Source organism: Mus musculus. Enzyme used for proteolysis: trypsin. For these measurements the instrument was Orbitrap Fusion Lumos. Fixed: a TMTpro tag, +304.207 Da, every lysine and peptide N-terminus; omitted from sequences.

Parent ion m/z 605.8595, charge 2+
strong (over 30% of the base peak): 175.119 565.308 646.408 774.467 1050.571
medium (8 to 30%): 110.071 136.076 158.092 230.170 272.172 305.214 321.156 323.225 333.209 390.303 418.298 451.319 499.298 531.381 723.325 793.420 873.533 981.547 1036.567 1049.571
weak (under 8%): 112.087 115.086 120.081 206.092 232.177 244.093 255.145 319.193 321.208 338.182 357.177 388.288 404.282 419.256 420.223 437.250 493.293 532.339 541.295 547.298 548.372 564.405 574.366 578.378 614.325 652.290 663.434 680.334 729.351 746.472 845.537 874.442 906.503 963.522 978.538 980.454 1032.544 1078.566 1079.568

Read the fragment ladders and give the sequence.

Converting the precursor at m/z 605.8595 (2+) to neutral mass gives 1209.704 Da.

y ladder, starting at 19.018 for water plus a proton, read from the C-terminus:
y1 175.119: +156.101 = R
y2 338.182: +163.063 = Y
y3 437.250: +99.068 = V
y4 565.308: +128.058 = Q
y5 680.334: +115.026 = D
y6 793.420: +113.086 = L/I
Remaining mass between the last y ion and MH+: 417.29 = L/I with the terminal +304.21

With a proton (1.007) as the starting point, the b ladder from the N-terminus reads:
b1 418.298: +417.291 = L/I with the terminal +304.21
b2 531.381: +113.083 = L/I
b3 646.408: +115.027 = D
b4 774.467: +128.059 = Q
b5 873.533: +99.066 = V
From: last b ion; to: whole peptide (MH+ - H2O); difference: 319.17 = a mass that would fit R + Y

IIDQVYR is the matched peptide, and its calculated mass is 1209.704 Da. The masses do not tell L from I, so that choice is not read from the ladders.

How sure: 99%
Peak assignments: {"imm. R-NH3": 112.087, "imm. Y": 136.076, "y1-NH3+": 158.092, "y1+": 175.119, "int. DQ": 244.093, "tag ion": 305.214, "y2-NH3+": 321.156, "y2+": 338.182, "int. IDQ": 357.177, "a1+": 390.303, "b1+": 418.298, "y3-NH3+": 420.223, "y3+": 437.250, "b2+": 531.381, "y4-H2O+": 547.298, "y4+": 565.308, "b3+": 646.408, "y5+": 680.334, "a4+": 746.472, "b4+": 774.467, "y6+": 793.420, "a5+": 845.537, "b5+": 873.533}